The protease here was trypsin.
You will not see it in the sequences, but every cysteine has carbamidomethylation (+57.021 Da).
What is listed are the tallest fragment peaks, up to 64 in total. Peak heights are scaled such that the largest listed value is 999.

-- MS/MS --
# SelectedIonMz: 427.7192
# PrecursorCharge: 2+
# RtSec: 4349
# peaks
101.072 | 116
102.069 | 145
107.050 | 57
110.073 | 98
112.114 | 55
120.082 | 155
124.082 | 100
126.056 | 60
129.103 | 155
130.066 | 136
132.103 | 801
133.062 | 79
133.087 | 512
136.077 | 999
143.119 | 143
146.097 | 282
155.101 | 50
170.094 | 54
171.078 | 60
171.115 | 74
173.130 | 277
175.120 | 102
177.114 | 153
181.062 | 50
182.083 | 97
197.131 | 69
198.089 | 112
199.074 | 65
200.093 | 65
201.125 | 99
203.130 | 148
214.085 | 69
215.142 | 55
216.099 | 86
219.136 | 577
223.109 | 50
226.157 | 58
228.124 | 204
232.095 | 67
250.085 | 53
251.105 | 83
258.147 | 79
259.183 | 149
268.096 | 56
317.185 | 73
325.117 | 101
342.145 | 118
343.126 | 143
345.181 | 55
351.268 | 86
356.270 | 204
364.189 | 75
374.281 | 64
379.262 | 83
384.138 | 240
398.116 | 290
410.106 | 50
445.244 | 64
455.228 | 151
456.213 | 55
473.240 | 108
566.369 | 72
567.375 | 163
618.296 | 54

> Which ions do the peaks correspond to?
ion	m/z
y1 +L	132.103
y2 +S	219.136
b2 +QS	216.099
b5 +SGL	473.240
y2-H2O	201.125
y3-H2O	364.189
b2-H2O	198.089
b2-NH3	199.074
b4-H2O	342.145
b4-NH3	343.126
b5-H2O	455.228
b5-NH3	456.213
b6-H2O	618.296
a1	101.072
a5	445.244
immonium Y	136.077

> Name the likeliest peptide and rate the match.
1. QSSGLYSL (prob. 0.95)